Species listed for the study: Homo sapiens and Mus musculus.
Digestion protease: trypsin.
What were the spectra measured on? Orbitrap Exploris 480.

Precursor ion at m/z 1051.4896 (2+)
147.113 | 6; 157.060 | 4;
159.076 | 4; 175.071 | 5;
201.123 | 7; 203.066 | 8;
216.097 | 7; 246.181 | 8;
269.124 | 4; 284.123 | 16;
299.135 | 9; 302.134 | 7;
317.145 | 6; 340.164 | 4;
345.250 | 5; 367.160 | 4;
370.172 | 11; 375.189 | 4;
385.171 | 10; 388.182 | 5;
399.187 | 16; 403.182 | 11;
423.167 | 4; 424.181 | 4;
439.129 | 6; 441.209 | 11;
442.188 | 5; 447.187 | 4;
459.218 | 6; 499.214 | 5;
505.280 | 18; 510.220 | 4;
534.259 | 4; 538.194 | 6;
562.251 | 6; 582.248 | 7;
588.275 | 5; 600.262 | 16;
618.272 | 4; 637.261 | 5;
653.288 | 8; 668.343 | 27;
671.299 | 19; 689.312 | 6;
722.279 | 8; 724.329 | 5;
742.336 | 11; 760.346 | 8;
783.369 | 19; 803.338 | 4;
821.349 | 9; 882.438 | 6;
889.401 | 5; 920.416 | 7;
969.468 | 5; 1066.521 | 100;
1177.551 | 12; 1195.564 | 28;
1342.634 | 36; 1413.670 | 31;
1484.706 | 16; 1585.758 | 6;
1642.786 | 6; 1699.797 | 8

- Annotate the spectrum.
  - y1 +K, 147.113
- y2 +V, 246.181
- y3 +V, 345.250
- y4 +C[Carbamidomethyl], 505.280
- y5 +Y, 668.343
- y6 +D, 783.369
- y7 +V, 882.438
- y8 +S, 969.468
- y9 +P, 1066.521
- y10 +E, 1195.564
- y11 +F, 1342.634
- y12 +A, 1413.670
- y13 +A, 1484.706
- y14 +T, 1585.758
- y15 +G, 1642.786
- y16 +G, 1699.797
- b2 +N[Deamidated]S, 203.066
- b3 +V, 302.134
- b4 +T, 403.182
- b7 +GGT, 618.272
- b8 +A, 689.312
- b9 +A, 760.346
- y10-18, 1177.551
- b3-18, 284.123
- b4-18, 385.171
- b5-18, 442.188
- b6-18, 499.214
- b7-18, 600.262
- b8-18, 671.299
- b9-18, 742.336
- b10-18, 889.401
- a2, 175.071
- a4, 375.189
- TG internal, 159.076
- VT internal, 201.123
- TGG internal, 216.097
- TGGT internal, 317.145
- PSVD internal, 399.187
- YC[Carbamidomethyl]V internal, 423.167
- DYC[Carbamidomethyl] internal, 439.129
- VDYC[Carbamidomethyl] internal, 538.194
- PSVDY internal, 562.251
- PSVDYC[Carbamidomethyl] internal, 722.279

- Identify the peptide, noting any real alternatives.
  N[Deamidated]SVTGGTAAFEPSVDYC[Carbamidomethyl]VVK (prob. 99%)

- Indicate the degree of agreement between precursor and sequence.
  Error -1.3 ppm vs. calculated m/z 1051.4910.